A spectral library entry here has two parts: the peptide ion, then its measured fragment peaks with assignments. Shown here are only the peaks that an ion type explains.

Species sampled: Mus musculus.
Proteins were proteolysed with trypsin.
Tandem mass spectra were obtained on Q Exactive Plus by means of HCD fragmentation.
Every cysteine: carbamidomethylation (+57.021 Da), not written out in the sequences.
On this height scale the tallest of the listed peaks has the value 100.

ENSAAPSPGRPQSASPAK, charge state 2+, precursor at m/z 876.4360
129.10   12 y1-H2O+
130.09   6 y1-NH3+
147.11   19 y1+
226.08   6 b2-H2O+
244.09   9 b2+
273.12   7 internal NSA
313.11   15 b3-H2O+
315.20   35 y3+
331.12   8 b3+
344.16   7 internal NSAA
384.15   25 b4-H2O+
402.16   10 b4+
402.23   12 y4+
455.19   7 b5-H2O+
473.20   9 b5+
548.30   6 y11++
640.34   46 y13++
675.86   16 y14++
754.89   8 y16++
785.41   6 y8+
867.43   21 precursor-H2O++
967.47   7 b10+
1095.59   19 y11+
1182.62   8 y12+
1261.66   7 y13-H2O+
1279.67   100 y13+
1350.70   19 y14+
1409.67   7 a15+
1419.67   8 b15-H2O+
1437.68   18 b15+
ID confidence: 99%

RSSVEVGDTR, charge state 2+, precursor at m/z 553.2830
84.04   7 immonium E-H2O
88.04   3 immonium D
102.06   3 immonium E
112.09   4 immonium R-NH3
157.11   4 y1-H2O+
158.09   4 y1-NH3+
175.12   11 y1+
227.11   2 b2-NH3+
259.14   5 y2-NH3+
276.17   100 y2+
530.26   5 y5-NH3+
542.26   2 b5-NH3+
544.77   11 precursor-NH3++
547.29   3 y5+
559.28   7 b5+
658.35   2 b6+
715.38   2 b7+
812.39   2 b8-H2O+
813.37   8 b8-NH3+
830.40   60 b8+
949.45   4 y9+
ID confidence: 99%

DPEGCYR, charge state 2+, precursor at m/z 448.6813
70.07   100 immonium P
84.04   15 immonium E-H2O
88.04   9 a1+
102.06   17 immonium E
136.08   15 immonium Y
175.12   23 y1+
185.09   25 a2+
195.08   7 b2-H2O+
213.09   16 b2+
338.18   7 y2+
391.17   16 y6++
555.23   29 y4+
666.26   6 y5-H2O+
684.28   20 y5+
ID confidence: 99%

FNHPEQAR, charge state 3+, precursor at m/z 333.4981
70.07   45 immonium P
84.04   10 immonium E-H2O
87.06   18 immonium N
101.07   5 immonium Q
102.06   6 immonium E
110.07   87 immonium H
112.09   8 immonium R-NH3
120.08   100 immonium F
158.09   6 y1-NH3+
175.12   28 y1+
224.11   6 internal NH-CO
246.16   5 y2+
252.11   22 internal NH
300.66   8 y5++
357.19   5 y3-NH3+
369.19   4 y6++
374.22   10 y3+
417.70   5 y7-NH3++
503.26   10 y4+
583.28   3 y5-NH3+
600.31   40 y5+
ID confidence: 99%